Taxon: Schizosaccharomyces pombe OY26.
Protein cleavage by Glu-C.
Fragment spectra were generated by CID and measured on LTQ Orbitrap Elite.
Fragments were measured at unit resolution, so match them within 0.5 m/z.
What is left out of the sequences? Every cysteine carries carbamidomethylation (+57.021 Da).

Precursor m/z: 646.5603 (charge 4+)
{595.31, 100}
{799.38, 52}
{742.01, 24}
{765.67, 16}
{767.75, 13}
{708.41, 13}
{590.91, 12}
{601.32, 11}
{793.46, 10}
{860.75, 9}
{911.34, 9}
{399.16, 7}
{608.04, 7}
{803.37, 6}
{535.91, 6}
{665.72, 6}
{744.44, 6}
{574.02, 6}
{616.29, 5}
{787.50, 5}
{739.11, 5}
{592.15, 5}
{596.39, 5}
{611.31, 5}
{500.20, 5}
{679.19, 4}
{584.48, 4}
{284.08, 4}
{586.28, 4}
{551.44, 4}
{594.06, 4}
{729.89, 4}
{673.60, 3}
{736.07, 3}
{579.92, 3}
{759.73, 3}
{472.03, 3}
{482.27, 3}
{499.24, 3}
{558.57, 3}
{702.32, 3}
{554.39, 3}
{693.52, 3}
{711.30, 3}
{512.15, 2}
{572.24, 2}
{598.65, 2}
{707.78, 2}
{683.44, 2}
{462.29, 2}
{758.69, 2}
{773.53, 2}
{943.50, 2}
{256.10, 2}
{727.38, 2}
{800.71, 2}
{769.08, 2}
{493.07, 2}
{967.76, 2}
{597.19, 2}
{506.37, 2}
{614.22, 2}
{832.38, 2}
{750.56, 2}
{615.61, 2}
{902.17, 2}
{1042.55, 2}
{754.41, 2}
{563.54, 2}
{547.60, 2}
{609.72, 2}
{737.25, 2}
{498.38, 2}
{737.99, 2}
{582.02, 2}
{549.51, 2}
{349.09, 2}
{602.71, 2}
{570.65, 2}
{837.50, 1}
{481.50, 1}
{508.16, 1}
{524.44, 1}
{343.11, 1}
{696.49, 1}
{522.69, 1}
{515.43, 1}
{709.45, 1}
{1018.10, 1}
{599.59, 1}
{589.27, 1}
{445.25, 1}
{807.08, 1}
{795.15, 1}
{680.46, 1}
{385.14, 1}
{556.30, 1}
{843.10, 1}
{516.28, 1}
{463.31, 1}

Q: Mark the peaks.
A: 683.44 [y6], 767.75 [y15^2], 860.75 [y17^2], 911.34 [y18^2], 708.41 [y21^3], 765.67 [y23^3], 799.38 [y24^3], 462.29 [b5], 742.01 [y22^3 or b23^3]

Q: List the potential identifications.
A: STTATSTLTDAGFGDKSSTAGKHNVE - 99%

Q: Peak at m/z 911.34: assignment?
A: The ion at m/z 911.34 is y18^2, corresponding to the last 18 residues (TDAGFGDKSSTAGKHNVE), charge 2+.

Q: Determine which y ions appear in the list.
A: y6, y15, y17, y18, y21, y23 and y24.